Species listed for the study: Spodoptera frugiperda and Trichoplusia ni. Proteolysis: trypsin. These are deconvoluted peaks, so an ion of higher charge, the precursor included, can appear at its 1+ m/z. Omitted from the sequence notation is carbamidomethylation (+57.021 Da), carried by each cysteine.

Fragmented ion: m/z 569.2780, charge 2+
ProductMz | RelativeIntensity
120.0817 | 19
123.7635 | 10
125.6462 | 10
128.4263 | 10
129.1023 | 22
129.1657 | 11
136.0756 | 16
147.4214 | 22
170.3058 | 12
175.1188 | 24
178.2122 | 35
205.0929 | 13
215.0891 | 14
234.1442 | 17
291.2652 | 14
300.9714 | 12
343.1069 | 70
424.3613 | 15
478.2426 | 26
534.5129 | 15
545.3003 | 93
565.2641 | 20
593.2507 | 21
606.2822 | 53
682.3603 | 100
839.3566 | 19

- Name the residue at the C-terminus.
  The residue is arginine (R).

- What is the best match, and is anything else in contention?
  (-17.03)-QACLHELQR
Confidence: 98%
Runners-up: none

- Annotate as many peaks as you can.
  y1 175.12, y4 545.30, y5 682.36, y7(2+) 478.24, b3 343.11, b5 593.25

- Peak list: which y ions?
  y1, y4, y5 and y7.